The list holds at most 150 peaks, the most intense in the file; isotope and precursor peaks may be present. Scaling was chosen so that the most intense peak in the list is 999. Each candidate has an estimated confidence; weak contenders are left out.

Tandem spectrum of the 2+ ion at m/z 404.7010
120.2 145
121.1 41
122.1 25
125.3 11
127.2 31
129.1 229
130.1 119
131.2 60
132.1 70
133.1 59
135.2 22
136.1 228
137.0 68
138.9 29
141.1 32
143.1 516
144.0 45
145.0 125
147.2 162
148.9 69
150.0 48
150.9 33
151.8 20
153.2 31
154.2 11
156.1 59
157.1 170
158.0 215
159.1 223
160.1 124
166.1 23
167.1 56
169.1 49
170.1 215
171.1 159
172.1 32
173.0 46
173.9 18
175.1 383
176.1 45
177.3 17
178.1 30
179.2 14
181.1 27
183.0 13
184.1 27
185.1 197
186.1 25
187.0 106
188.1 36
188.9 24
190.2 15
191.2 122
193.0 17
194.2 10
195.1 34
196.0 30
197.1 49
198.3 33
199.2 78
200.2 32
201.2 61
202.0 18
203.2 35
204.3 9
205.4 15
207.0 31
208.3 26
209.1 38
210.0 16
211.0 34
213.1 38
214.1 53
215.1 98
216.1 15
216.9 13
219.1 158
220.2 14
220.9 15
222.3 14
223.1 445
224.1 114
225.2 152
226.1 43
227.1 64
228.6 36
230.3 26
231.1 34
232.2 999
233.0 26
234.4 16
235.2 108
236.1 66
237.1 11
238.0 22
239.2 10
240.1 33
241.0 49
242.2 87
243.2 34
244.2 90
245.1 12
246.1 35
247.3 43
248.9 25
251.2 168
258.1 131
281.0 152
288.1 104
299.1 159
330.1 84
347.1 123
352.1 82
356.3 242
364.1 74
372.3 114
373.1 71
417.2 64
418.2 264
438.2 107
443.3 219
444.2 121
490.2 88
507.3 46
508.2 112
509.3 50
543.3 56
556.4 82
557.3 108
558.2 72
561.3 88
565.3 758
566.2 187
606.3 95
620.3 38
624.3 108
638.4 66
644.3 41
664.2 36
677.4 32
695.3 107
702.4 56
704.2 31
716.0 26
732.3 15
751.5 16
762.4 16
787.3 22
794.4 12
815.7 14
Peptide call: SGVFADGR
Probability correct: 0.99
Close rivals: none in contention
Monoisotopic mass: 807.3875 Da
Mass error: -0.1 ppm
Matched intensity: 27%
Bonds covered: 6 of 7
Protein's organism: Mycolicibacterium smegmatis
Measured neutral mass: 807.387 Da
Stretches of unproven order: S1-G2
Annotated peaks: y2 = 232.2; y5 = 565.3; y1 = 175.1; y4 = 418.2; y5 isotope = 566.2; y1-H2O = 157.1; F immonium = 120.2; b2 = 145.0; y3 = 347.1; y2-NH3 = 215.1; b3 = 244.2; y3-NH3 = 330.1

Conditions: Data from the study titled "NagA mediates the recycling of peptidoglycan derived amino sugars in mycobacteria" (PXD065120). Sampled organism(s): Mycolicibacterium smegmatis. Conditions of this sample: material: whole cells; medium: Middlebrook 7H9; time: mid-exponential phase (OD600 0.8); genotype: nagA deletion mutant. Enzyme used for proteolysis: trypsin. Which instrument? Orbitrap Fusion. Fragment masses are of low resolution, good to about 0.5 m/z.